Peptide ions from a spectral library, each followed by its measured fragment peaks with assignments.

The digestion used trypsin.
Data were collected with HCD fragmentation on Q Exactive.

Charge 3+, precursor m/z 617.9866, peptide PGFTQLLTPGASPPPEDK
[104.053, 8],[110.071, 11],[120.081, 28] "F immonium",[127.087, 7] "a2",[129.103, 15] "y1-H2O",
[130.086, 10] "y1-NH3",[136.076, 21],[143.118, 11],[147.113, 20] "y1",[155.082, 34] "b2",
[156.076, 8],[171.113, 7],[173.129, 13],[175.119, 10],[183.149, 13],
[185.129, 12],[201.124, 14],[211.144, 10],[215.139, 8] "internal-LT",[217.137, 18],
[221.093, 8],[226.119, 23] "internal-PGA",[262.140, 10] "y2",[284.197, 15],[295.141, 11],
[302.149, 8] "b3",[313.151, 20] "internal-PGAS",[320.160, 10],[333.179, 8],[341.676, 19] "y6²⁺",
[385.190, 11] "y7²⁺",[403.198, 11] "b4",[429.740, 16],[434.226, 18],[488.237, 20] "y4",
[497.746, 51] "y10²⁺",[531.258, 28] "b5",[532.793, 10],[536.234, 11] "internal-PPPED",[538.263, 8],
[554.246, 8],[585.289, 52] "y5",[599.321, 7],[600.350, 8],[616.349, 10] "a6",
[626.332, 8] "b6-H2O",[627.322, 7],[644.342, 50] "b6",[682.342, 100] "y6",[708.369, 10],
[757.424, 20] "b7",[769.373, 23] "y7",[783.382, 14],[804.864, 7],[817.442, 10],
[837.415, 7],[840.451, 20],[854.435, 8],[858.471, 14] "b8",[896.464, 8],
[897.439, 32] "y9",[916.509, 10],[976.475, 8] "y10-H2O",[994.487, 43] "y10"
Conf.: 0.99

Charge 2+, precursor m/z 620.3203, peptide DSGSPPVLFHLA
[101.071, 18],[104.053, 17],[110.072, 57] "H immonium",[120.081, 100] "F immonium",[129.102, 31],
[130.087, 16],[136.076, 66],[143.118, 55],[147.113, 37],[159.092, 19],
[166.087, 16],[171.113, 20],[173.129, 22],[175.071, 25] "a2",[175.119, 56],
[179.048, 34],[185.056, 27] "b2-H2O",[185.092, 20],[185.128, 18] "y2-H2O",[187.107, 24],
[197.128, 18],[199.181, 81],[201.124, 31],[203.067, 46] "b2",[212.103, 25],
[213.086, 17],[213.160, 21],[215.139, 20],[227.175, 57],[242.078, 62] "b3-H2O",
[251.150, 16],[260.087, 31] "b3",[262.119, 59],[279.135, 69],[301.519, 19],
[327.130, 37],[329.109, 18] "b4-H2O",[340.197, 26] "y3",[346.200, 30],[347.122, 22] "b4",
[375.203, 21],[398.741, 21] "y7²⁺",[409.185, 16],[441.173, 15],[447.267, 82] "y8²⁺",
[464.736, 31],[554.331, 20] "internal-PPVLF",[600.350, 16] "y5",[628.346, 57],[629.344, 60],
[630.366, 19],[691.394, 36] "internal-PPVLFH",[759.424, 19],[791.404, 20],[792.408, 37],
[796.470, 44] "y7",[804.470, 16],[830.464, 44],[842.469, 17],[893.525, 96] "y8",
[902.488, 16],[943.543, 54],[955.536, 24],[1141.579, 16]
Conf.: 0.99